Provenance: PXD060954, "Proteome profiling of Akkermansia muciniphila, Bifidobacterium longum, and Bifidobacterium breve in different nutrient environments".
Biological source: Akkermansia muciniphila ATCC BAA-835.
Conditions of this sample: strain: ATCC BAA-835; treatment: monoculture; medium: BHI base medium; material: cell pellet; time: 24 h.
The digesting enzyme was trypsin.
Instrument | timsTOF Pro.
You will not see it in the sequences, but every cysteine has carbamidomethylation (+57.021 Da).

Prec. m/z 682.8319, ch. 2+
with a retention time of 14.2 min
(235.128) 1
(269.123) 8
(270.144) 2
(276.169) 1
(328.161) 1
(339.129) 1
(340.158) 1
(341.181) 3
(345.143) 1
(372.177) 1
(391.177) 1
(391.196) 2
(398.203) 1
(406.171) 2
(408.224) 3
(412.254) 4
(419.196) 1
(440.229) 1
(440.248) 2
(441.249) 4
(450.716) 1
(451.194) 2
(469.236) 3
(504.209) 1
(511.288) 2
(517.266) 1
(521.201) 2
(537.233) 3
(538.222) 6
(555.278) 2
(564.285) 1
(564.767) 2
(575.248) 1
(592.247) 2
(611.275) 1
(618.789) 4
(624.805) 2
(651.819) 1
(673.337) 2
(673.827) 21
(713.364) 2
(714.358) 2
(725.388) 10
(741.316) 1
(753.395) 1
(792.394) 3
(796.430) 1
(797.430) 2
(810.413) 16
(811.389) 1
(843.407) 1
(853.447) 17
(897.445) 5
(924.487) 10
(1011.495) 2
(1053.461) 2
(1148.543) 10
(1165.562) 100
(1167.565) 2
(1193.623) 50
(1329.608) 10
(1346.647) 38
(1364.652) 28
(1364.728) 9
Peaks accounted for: y3 = 408.224 | y6 = 713.364 | y7 = 810.413 | y8 = 897.445 | y9 = 1011.495 | y11 = 1165.562 | y2-H2O = 276.169 | y3-NH3 = 391.196 | y11-NH3 = 1148.543 | b5-NH3 = 451.194 | b6-NH3 = 538.222 | prec-H2O(2+) = 673.827 | prec = 1364.652 | internal PGN = 269.123
Best match: QAPGNSPGTFNFK, 0.99
Theoretical neutral mass: 1363.6521 Da
Precursor error: -2.1 ppm
Explained intensity: 48%
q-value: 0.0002
From protein: Thioredoxin family protein (Amuc_0852, B2UQF0)
Residues: 107-119
Order not fixed by the main ion series: Q1-A2, P3-G4, G8-F10, N11-K13